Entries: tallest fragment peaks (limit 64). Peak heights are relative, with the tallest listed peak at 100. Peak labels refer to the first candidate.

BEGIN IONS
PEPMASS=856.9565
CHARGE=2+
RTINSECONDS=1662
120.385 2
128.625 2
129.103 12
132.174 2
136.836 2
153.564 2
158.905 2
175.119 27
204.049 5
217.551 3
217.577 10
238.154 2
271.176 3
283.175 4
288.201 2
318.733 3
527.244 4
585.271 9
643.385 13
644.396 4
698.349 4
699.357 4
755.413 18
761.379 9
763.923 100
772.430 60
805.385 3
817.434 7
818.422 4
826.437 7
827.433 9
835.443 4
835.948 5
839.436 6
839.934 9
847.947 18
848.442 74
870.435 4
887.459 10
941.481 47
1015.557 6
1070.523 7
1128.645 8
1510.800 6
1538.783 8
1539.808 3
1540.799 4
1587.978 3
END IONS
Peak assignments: 175.119 -> y_1, 288.201 -> y_2, 643.385 -> y_6, 772.430 -> y_7, 887.459 -> y_8, 1015.557 -> y_9, 1128.645 -> y_10, 763.923 -> y_13^2+, 585.271 -> b_5, 698.349 -> b_6, 826.437 -> b_7, 941.481 -> b_8, 1070.523 -> b_9, 1538.783 -> b_14, 271.176 -> y_2-NH3, 755.413 -> y_7-NH3, 870.435 -> y_8-NH3, 527.244 -> b_9-NH3^2+, 761.379 -> b_14-NH3^2+, 1510.800 -> a_14, 847.947 -> precursor-H2O^2+, 848.442 -> precursor-NH3^2+
Peptide: ADNQRLKDENGALIR
Match confidence: 99%
PTMs: none | Formula: C70H121N25O25 | Monoisotopic mass: 1711.8965 Da | Precursor mass error: +1.1 ppm | Matched intensity: 79% | Bonds covered: 8 of 14 | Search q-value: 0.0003 | Source protein: Protein phosphatase 1 regulatory subunit 12A (Ppp1r12a, Q9DBR7) | Taxon: Mus musculus | Measured neutral mass: 1711.898 Da

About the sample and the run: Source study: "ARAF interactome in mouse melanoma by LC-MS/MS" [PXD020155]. Sampled organism(s): Mus musculus. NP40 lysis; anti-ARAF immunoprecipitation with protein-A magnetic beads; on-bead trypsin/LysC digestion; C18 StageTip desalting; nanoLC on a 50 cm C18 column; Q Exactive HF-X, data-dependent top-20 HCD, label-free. Sample details: strain: NRAS-mutated mouse melanoma cells; material: cultured melanoma cells; medium: HAM F-12 with 10% fetal bovine serum; extract: anti-ARAF immunoprecipitation, on-bead tryptic digest. The protein sample was treated with trypsin for digestion. Fragmentation was carried out by HCD, with Q Exactive HF-X as the instrument.